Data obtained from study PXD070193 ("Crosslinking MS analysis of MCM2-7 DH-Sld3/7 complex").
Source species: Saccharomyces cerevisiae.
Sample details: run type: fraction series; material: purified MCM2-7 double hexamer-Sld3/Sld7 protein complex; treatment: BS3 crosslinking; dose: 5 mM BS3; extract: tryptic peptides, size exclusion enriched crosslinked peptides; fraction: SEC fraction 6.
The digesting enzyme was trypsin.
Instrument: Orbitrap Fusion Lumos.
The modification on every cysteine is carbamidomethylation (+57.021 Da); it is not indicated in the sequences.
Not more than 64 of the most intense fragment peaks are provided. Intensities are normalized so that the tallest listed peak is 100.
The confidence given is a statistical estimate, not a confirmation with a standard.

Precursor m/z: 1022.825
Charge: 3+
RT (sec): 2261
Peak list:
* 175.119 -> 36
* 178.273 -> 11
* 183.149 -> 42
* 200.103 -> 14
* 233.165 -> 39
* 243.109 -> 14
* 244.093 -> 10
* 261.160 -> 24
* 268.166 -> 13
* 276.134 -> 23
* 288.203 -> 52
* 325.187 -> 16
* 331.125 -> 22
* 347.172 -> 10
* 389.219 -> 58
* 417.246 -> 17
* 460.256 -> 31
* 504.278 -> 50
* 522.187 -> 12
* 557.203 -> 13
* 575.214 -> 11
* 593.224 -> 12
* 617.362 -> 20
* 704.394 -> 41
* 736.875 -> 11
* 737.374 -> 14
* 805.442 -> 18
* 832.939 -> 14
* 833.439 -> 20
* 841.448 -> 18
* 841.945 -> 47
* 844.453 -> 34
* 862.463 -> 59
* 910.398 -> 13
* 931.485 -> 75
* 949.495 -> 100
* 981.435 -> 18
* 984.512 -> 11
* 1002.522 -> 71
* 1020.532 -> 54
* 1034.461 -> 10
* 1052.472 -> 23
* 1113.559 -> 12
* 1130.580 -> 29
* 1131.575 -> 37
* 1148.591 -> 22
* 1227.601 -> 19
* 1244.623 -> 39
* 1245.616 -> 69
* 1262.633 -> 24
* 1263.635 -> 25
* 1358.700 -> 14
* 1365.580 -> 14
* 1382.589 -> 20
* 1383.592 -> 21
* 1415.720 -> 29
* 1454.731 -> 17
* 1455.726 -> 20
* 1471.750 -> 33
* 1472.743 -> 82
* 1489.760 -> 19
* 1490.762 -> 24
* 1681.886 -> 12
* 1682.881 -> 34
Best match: LFQASTMDAASQ[+0.9840]DPIGGLNQASGTSLSEIR, 0.65; else LFQASTMDAASQDPIGGLNQASGTSLSEIR picked at isotope +1, 0.10
What each peak is, assuming the first: [(175.119, "y1"), (288.203, "y2"), (417.246, "y3"), (504.278, "y4"), (617.362, "y5"), (704.394, "y6"), (805.442, "y7"), (862.463, "y8"), (949.495, "y9"), (1020.532, "y10"), (1148.591, "y11"), (1262.633, "y12"), (1489.760, "y15"), (261.160, "b2"), (389.219, "b3"), (460.256, "b4"), (844.453, "y8-H2O"), (931.485, "y9-H2O"), (1002.522, "y10-H2O"), (1130.580, "y11-H2O"), (1244.623, "y12-H2O"), (1245.616, "y12-NH3"), (1358.700, "y13-NH3"), (1415.720, "y14-NH3"), (1471.750, "y15-H2O"), (1472.743, "y15-NH3"), (736.875, "y15-NH3 2+"), (1681.886, "y17-H2O"), (1682.881, "y17-NH3"), (841.448, "y17-H2O 2+"), (841.945, "y17-NH3 2+"), (233.165, "a2"), (200.103, "int. QA"), (243.109, "int. NQ"), (268.166, "int. PIG"), (276.134, "int. FQ"), (325.187, "int. PIGG"), (347.172, "int. FQA"), (737.374, "y15-NH3 2+ isotope"), (1131.575, "y11-H2O isotope"), (1263.635, "y12 isotope"), (1490.762, "y15 isotope")]